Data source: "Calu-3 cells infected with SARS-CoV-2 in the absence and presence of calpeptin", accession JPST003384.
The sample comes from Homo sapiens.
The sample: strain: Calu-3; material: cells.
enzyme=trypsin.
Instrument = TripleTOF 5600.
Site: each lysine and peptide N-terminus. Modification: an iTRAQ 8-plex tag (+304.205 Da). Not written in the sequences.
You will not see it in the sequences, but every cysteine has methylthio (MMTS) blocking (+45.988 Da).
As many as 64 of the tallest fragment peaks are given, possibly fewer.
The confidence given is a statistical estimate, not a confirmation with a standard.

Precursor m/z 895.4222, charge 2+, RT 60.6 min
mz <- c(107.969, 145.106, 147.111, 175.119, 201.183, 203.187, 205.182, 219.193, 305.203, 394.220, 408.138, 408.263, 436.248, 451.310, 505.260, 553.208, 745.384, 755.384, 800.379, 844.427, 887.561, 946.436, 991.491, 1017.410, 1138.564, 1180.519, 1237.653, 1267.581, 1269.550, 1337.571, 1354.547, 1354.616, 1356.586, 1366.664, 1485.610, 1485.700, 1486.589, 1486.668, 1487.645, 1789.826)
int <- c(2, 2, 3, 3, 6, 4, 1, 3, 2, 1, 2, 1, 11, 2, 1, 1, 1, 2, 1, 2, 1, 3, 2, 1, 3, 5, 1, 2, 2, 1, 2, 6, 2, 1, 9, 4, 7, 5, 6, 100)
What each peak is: 175.119 = y1, 946.436 = y7, 1180.519 = y9, 1267.581 = y10, 1354.616 = y11, 436.248 = b1, 844.427 = b5, 991.491 = b6, 1138.564 = b7, 1237.653 = b8, 408.138 = y3-NH3, 1337.571 = y11-NH3, 755.384 = b4-H2O, 408.263 = a1
What it could be: {"MSSYAFFVQTCR": "almost certain"}
Modifications: only the fixed ones
Monoisotopic mass: 1788.8304 Da
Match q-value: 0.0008
Precursor neutral mass: 1788.830 Da